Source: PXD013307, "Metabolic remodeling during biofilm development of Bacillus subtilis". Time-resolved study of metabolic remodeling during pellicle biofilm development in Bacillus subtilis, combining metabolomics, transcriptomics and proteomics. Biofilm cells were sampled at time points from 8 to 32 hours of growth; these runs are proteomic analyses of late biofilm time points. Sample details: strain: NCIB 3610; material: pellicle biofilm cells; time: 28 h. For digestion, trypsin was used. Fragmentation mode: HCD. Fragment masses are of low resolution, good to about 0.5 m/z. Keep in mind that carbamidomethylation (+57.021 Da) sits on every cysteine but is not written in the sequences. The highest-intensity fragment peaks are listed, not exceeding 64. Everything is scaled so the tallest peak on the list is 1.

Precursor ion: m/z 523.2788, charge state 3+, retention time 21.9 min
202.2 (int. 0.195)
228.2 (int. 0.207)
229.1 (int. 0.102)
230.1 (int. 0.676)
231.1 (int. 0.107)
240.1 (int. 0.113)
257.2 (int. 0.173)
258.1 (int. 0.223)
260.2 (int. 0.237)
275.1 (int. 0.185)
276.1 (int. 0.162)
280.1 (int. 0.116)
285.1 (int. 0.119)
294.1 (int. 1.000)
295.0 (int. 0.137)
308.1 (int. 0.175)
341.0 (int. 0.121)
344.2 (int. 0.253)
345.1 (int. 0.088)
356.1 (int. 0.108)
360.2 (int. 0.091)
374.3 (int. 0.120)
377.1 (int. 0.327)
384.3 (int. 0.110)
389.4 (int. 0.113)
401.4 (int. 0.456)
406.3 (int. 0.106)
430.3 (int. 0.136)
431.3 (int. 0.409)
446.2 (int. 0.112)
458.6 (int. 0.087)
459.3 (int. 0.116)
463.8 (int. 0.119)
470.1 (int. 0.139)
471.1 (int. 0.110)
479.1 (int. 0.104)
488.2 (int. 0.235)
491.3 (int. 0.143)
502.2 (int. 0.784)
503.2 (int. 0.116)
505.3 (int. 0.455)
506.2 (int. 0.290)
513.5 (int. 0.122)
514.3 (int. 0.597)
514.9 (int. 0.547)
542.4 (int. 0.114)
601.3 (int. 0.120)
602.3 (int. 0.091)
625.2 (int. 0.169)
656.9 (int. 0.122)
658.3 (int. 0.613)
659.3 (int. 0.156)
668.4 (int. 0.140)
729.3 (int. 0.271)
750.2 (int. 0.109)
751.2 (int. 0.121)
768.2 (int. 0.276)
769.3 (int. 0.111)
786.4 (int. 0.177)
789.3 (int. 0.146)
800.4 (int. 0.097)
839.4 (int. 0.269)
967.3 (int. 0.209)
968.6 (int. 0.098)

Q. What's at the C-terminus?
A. It is lysine (K).

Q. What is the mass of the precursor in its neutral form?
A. Computed: 1566.815 Da. Method: (m/z − 1.00728) × 3.

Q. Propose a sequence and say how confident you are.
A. SNIGHTSAAAGVAGVQK
Confidence: 99%
Close rivals: nothing close

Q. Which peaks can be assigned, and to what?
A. b2 at 202.2 | y2 at 275.1 | y3 at 374.3 | y4 at 431.3 | y5 at 502.2 | y5+i at 503.2 | y6 at 601.3 | y7 at 658.3 | y7+i at 659.3 | y8 at 729.3 | b8 at 768.2 | b8+i at 769.3 | y9 at 800.4 | b9 at 839.4 | b11 at 967.3

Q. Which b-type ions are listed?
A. b2, b8, b9 and b11.

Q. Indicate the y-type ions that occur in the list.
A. y2, y3, y4, y5, y6, y7, y8 and y9.

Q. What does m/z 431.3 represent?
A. It is y4 at m/z 431.3: the last 4 residues (GVQK), charge 1+.

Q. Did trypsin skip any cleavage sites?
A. No missed sites.